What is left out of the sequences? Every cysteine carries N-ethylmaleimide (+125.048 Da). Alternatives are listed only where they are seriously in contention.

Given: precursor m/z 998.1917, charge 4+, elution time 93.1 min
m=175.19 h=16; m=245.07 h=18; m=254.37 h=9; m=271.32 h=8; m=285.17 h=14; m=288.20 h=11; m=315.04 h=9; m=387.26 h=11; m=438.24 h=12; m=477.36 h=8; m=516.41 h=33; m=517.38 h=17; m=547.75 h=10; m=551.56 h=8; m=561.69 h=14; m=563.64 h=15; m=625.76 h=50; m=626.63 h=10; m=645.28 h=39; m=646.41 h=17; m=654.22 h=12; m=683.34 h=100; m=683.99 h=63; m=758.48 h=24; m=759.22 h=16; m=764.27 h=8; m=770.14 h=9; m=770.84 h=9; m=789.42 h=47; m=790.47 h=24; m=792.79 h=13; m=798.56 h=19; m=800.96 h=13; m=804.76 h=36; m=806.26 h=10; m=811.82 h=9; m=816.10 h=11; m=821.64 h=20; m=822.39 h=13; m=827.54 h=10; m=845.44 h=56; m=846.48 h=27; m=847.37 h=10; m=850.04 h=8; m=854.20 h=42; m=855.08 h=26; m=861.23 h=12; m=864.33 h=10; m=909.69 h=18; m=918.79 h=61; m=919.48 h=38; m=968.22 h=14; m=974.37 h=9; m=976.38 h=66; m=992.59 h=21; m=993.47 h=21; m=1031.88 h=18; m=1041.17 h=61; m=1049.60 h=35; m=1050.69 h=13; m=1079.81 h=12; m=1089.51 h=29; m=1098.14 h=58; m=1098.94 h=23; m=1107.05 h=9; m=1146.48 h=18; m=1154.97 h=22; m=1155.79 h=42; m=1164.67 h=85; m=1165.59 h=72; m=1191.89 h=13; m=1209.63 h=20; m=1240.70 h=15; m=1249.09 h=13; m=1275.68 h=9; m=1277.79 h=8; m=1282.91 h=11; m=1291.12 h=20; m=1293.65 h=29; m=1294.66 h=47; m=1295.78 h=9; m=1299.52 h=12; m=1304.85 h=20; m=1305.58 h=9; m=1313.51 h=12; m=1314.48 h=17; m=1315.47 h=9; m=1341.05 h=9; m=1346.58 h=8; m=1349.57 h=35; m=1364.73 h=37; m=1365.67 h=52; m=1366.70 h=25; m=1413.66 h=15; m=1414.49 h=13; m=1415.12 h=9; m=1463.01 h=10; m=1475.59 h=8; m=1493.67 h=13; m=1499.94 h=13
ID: RPWRPEEAVEDPDEEDEDNTSEAEN(+0.98)GFSLEEVLR
Probability: 80%
Other contenders: none found
Fragment matches: {"175.19": "y1", "288.20": "y2", "387.26": "y3", "516.41": "y4", "645.28": "y5", "758.48": "y6", "845.44": "y7", "992.59": "y8", "1049.60": "y9", "1164.67": "y10", "1293.65": "y11", "1364.73": "y12", "1493.67": "y13", "625.76": "b10(2+)", "1365.67": "b11", "789.42": "b13(2+)", "854.20": "b14(2+)", "918.79": "b15(2+)", "976.38": "b16(2+)", "1098.14": "b18(2+)", "1154.97": "b19(2+)", "1249.09": "b21(2+)", "1413.66": "b24(2+)", "1499.94": "b26(2+)", "271.32": "y2-NH3", "1275.68": "y11-H2O", "683.34": "b11(2+) or y12(2+)", "1313.51": "b22(2+) or y23(2+)", "646.41": "y5 isotope", "846.48": "y7 isotope", "1050.69": "y9 isotope", "1165.59": "y10 isotope", "1366.70": "b11 isotope"}

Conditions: The study's record names Homo sapiens and Mus musculus. Experimental condition: extract: in-gel tryptic digest. Protein cleavage by trypsin. Fragment spectra were generated by HCD and measured on Orbitrap Fusion Lumos. Fragment m/z values are accurate only to about 0.5.